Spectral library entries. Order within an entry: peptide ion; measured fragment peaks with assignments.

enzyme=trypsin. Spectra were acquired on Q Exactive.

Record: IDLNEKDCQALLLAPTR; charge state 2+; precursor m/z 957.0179
175.119;42 y1,
187.108;8,
201.124;33 a2,
212.104;5,
216.098;25,
229.119;80 b2,
235.075;9,
235.144;15,
251.103;8,
263.140;9,
290.147;12,
297.156;12,
298.138;6,
311.179;6,
313.187;6 internal QAL,
315.166;12,
322.140;13,
328.186;17,
329.184;11,
332.162;7,
350.172;5,
356.193;10 y3-17,
373.220;100 y3,
388.220;5,
415.221;6,
417.217;6,
426.198;9,
444.208;11,
444.259;95 y4,
543.281;9,
557.346;42 y5,
670.426;38 y6,
701.333;6,
783.510;21 y7,
805.408;17,
854.547;22 y8,
947.432;7,
948.438;12,
948.955;9,
977.457;16,
982.605;13 y9,
983.623;9,
1064.485;31,
1130.514;8 b10,
1142.639;31,
1177.571;23,
1241.592;6,
1242.598;9,
1243.590;14 b11,
1257.665;70,
1290.650;16,
1361.695;6,
1370.750;41,
1371.750;46,
1481.772;7,
1498.806;14,
1499.815;15,
1568.834;6,
1585.843;25,
1586.844;31,
1611.786;6,
1685.893;8,
1873.930;7,
1874.906;10
ID confidence: 99%